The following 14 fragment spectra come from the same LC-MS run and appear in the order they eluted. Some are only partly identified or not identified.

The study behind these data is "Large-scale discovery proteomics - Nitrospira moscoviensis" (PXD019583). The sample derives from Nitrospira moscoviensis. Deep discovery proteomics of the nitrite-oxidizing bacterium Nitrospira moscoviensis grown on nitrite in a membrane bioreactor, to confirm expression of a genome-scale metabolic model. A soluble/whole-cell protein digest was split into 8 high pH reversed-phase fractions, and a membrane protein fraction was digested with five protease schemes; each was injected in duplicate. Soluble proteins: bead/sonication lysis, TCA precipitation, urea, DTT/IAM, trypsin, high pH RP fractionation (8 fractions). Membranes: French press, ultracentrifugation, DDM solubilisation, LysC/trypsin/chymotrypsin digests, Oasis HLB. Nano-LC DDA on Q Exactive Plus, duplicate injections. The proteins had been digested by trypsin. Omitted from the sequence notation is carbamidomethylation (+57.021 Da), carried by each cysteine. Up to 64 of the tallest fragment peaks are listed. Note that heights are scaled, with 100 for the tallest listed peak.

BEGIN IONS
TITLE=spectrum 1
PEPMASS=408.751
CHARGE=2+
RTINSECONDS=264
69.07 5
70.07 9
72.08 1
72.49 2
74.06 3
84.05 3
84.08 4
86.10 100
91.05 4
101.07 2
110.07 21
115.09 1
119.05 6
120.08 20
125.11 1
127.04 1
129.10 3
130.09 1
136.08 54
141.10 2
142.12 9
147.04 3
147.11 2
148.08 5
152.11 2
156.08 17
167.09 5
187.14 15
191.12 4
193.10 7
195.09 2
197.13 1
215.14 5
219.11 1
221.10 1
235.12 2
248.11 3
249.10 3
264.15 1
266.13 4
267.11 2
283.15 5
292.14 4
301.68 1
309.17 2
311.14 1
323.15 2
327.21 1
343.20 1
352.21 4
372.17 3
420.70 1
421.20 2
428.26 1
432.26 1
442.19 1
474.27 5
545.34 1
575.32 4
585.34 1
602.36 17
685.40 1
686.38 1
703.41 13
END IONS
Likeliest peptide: ITGLREK [very likely, 85%]
Bond coverage: 5 of 6 | Organism: Nitrospira moscoviensis | Order not fixed by the main ion series: R5-E6
Peak identities: {"L/I immonium": 86.10, "y5": 602.36, "a2": 187.14, "y6": 703.41, "b2": 215.14, "K-NH3 immonium": 84.08, "y6^2": 352.21, "T immonium": 74.06, "y1-H2O": 129.10, "E-H2O immonium": 84.05, "y1": 147.11, "int. TGLR": 428.26, "y3": 432.26, "y5^2": 301.68, "int. GLR": 327.21, "y4": 545.34, "y1-NH3": 130.09, "y6-NH3": 686.38, "y5-NH3": 585.34, "b2-H2O": 197.13, "y6-H2O^2": 343.20, "y6-H2O": 685.40}

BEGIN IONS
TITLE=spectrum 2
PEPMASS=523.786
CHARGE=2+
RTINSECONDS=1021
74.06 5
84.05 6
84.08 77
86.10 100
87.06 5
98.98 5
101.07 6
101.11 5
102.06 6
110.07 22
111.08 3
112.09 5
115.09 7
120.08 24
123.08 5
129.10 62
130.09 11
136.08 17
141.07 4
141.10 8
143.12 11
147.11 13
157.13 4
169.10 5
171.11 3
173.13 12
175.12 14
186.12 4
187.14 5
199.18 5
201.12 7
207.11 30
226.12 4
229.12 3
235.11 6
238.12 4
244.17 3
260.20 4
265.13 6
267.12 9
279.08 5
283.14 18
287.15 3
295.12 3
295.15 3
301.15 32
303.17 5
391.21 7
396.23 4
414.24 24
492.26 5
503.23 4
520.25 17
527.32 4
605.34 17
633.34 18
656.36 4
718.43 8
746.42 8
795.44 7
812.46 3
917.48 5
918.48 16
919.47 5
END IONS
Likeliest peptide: KDGQTITQR [toss-up, 40%]
Peak identities: {"L/I immonium": 86.10, "K-NH3 immonium": 84.08, "b3": 301.15, "b3-H2O": 283.14, "y8": 918.48, "y1": 175.12, "y6": 746.42, "Q-NH3 immonium": 84.05, "Q immonium": 101.07, "a1": 101.11, "T immonium": 74.06, "y2": 303.17, "R-NH3 immonium": 112.09, "b2-H2O": 226.12}

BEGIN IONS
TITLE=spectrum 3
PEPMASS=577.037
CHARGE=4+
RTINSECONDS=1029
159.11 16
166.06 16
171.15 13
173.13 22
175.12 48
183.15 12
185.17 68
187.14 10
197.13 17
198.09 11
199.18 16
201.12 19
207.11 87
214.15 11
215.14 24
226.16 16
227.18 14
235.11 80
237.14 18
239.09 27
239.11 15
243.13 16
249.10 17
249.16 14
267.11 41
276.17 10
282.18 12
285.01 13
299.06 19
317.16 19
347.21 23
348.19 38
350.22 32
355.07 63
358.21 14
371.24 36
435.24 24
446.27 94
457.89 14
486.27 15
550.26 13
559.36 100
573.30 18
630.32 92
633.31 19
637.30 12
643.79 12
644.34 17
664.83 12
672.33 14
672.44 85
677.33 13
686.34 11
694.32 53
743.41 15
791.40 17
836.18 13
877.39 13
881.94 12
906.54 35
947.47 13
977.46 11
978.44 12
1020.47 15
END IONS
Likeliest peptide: LVHEGYERKEQELGSDLM[+15.9949]R [very likely, 90%]
Bond coverage: 6 of 18 | Organism: Nitrospira moscoviensis | Order not fixed by the main ion series: L1-H3, E4-L13, L17-M18
Peak identities: {"y6-CH4SO": 630.32, "a2": 185.17, "y6": 694.32, "y1": 175.12, "y3-CH4SO": 371.24, "b3": 350.22, "y3": 435.24, "y5-CH4SO": 573.30, "y4-CH4SO": 486.27, "y4": 550.26, "y16^2": 978.44, "y5": 637.30}

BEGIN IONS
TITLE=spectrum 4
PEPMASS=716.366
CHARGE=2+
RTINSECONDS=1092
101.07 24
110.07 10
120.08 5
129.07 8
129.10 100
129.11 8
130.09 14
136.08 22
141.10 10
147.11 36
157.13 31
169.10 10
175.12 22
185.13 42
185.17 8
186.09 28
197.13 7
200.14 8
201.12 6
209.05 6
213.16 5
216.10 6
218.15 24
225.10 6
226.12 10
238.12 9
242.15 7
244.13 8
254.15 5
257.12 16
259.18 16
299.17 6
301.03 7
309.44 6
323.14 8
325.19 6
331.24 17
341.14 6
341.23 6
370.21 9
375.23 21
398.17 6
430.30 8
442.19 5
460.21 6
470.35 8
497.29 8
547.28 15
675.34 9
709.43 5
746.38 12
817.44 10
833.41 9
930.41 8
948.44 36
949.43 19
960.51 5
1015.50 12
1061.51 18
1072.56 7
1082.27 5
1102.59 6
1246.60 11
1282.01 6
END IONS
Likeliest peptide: not identified

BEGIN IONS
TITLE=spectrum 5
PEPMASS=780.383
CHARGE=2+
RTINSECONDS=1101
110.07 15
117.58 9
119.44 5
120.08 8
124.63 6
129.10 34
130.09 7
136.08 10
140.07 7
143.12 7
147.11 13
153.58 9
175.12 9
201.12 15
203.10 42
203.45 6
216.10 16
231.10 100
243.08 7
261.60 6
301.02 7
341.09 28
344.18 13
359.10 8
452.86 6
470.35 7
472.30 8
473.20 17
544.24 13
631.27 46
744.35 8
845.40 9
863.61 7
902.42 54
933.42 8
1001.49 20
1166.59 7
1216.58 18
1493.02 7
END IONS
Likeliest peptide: no reliable match

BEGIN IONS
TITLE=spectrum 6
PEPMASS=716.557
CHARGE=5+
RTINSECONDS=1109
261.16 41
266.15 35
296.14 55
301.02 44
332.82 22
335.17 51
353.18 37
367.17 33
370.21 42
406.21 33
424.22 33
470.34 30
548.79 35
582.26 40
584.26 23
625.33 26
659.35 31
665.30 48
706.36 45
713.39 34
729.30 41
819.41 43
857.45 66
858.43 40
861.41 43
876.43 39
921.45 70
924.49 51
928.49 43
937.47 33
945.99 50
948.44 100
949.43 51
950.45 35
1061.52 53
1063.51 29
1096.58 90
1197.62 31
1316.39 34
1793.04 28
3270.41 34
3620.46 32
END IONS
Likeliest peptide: no reliable match

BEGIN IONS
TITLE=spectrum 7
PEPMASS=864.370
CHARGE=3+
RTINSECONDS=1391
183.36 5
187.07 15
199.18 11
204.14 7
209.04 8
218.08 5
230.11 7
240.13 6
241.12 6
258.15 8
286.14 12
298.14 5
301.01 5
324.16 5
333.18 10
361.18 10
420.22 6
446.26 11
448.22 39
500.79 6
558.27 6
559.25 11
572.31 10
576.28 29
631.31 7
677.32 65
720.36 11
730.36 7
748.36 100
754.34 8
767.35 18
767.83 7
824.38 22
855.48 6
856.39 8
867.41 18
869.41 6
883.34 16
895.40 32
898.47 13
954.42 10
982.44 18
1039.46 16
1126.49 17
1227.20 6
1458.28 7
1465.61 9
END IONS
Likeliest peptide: unassigned

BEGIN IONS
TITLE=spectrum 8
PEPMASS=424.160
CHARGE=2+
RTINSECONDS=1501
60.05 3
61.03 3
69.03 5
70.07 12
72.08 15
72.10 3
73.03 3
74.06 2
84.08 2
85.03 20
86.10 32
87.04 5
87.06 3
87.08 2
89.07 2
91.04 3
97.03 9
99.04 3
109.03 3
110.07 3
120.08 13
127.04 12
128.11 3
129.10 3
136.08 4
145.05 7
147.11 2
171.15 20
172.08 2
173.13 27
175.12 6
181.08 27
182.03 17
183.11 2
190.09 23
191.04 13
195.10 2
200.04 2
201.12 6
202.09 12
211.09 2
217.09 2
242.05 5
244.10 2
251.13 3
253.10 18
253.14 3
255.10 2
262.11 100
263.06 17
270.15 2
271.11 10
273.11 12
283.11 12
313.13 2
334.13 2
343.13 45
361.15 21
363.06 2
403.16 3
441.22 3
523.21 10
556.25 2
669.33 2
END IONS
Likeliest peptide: no confident match

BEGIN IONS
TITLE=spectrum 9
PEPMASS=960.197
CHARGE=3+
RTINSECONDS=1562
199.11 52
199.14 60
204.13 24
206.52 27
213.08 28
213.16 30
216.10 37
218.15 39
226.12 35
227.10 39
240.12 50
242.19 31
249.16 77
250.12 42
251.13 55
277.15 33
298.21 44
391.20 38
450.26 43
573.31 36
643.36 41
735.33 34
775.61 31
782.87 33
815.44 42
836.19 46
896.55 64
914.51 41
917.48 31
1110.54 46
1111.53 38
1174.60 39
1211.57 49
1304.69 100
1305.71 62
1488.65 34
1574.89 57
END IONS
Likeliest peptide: no confident match

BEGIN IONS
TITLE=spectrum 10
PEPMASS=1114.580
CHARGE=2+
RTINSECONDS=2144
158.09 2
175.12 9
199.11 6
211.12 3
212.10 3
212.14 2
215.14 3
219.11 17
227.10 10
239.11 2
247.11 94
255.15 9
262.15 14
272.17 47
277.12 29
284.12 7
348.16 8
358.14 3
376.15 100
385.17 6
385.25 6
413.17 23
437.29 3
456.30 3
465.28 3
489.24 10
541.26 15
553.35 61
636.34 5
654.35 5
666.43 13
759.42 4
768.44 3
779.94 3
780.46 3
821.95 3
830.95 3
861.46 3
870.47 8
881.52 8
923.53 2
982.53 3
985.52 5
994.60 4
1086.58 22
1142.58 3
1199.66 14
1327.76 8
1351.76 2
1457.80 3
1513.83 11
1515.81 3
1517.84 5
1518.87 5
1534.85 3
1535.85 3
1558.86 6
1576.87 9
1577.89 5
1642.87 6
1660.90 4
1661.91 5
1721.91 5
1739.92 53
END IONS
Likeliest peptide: no confident match

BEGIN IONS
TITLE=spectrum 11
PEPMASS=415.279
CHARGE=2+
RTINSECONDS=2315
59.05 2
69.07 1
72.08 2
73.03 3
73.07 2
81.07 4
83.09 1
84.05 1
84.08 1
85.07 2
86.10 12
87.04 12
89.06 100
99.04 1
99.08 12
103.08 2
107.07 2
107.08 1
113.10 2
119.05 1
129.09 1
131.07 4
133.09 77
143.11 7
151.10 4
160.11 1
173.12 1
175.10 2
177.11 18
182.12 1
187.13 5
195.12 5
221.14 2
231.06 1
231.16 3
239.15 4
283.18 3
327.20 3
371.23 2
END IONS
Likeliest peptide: unassigned

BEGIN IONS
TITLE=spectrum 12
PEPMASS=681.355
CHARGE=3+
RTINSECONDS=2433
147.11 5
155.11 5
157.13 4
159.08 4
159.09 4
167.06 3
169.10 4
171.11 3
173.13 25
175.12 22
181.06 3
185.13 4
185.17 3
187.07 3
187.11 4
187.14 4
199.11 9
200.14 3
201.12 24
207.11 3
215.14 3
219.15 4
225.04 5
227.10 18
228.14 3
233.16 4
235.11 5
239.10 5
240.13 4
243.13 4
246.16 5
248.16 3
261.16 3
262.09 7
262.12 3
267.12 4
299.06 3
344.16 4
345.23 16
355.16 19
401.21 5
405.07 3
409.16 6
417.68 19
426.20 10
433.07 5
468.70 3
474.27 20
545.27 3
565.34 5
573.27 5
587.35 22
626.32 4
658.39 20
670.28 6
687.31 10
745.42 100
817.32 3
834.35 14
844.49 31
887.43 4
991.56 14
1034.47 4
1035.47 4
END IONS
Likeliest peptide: none found

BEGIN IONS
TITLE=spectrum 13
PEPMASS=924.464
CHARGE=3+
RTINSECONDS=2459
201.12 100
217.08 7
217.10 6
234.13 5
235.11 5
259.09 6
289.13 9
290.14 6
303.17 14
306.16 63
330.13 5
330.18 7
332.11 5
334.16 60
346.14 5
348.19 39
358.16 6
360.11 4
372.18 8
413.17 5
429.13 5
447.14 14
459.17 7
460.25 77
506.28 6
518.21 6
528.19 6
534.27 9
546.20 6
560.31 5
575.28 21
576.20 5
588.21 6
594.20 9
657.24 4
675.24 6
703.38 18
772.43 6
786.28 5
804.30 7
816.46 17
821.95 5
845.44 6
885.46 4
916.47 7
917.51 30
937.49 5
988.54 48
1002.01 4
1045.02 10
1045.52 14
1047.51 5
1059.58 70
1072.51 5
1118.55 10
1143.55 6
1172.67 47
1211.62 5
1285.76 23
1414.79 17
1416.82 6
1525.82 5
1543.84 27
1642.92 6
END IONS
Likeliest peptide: unidentified

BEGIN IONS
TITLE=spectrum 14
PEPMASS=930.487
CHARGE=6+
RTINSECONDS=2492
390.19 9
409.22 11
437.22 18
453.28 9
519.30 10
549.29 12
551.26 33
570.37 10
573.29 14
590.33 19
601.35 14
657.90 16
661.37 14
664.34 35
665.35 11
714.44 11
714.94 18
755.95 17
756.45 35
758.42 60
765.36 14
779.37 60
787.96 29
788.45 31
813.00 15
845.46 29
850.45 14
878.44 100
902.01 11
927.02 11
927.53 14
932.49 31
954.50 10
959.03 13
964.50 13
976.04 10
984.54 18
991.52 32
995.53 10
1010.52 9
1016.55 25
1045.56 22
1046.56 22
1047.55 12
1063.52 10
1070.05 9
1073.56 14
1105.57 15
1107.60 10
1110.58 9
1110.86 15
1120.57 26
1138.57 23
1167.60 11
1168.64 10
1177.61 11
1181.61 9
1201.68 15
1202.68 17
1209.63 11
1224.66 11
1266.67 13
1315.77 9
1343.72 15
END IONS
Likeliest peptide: no reliable match